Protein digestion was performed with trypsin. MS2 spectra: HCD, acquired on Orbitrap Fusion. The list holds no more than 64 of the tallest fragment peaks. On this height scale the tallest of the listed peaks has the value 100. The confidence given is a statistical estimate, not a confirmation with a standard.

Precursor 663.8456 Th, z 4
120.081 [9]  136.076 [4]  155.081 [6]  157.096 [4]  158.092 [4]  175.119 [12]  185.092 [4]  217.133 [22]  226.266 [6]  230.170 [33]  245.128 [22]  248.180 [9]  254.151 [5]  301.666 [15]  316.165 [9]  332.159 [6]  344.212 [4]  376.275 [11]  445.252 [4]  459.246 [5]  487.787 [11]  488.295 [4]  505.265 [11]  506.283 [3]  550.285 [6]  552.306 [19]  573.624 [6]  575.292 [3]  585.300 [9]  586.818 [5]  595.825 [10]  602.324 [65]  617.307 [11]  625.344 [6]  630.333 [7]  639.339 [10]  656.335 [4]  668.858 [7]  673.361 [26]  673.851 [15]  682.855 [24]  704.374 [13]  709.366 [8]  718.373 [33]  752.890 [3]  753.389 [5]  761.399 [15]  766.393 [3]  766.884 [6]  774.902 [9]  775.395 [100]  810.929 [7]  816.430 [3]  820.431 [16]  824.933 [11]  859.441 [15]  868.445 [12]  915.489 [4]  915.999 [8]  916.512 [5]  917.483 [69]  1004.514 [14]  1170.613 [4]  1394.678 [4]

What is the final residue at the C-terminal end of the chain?
Arginine, i.e. R.

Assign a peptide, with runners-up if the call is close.
[TMT6plex]-NTGDK[TMT6plex]ESSSANVSPFAPGVSSR (confidence 0.99)

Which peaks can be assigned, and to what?
175.12 y1
602.32 y6
301.67 y6 2+
673.36 y7
820.43 y8
917.48 y9
459.25 y9 2+
1004.51 y10
344.21 b1
617.31 b4
487.79 b5 2+
552.31 b6 2+
595.83 b7 2+
639.34 b8 2+
682.86 b9 2+
718.37 b10 2+
775.40 b11 2+
824.93 b12 2+
868.45 b13 2+
158.09 y1-NH3
332.16 y3-NH3
585.30 y6-NH3
656.34 y7-NH3
586.82 b7-H2O 2+
630.33 b8-H2O 2+
673.85 b9-H2O 2+
709.37 b10-H2O 2+
766.39 b11-H2O 2+
766.88 b11-NH3 2+
859.44 b13-H2O 2+
155.08 PG internal
157.10 GV internal
185.09 SP internal
217.13 PF-CO internal
245.13 PF internal
254.15 PGV internal
316.17 PFA internal
120.08 immonium F
230.17 tag ion

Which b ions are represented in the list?
b1, b4, b5, b6, b7, b8, b9, b10, b11, b12 and b13.

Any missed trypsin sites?
Cleavage did not occur after K5; the total is 1.

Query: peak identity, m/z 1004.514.
What appears at m/z 1004.514 is y10, namely the last 10 residues (SPFAPGVSSR), charge 1+.

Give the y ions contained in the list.
y1, y6, y7, y8, y9 and y10.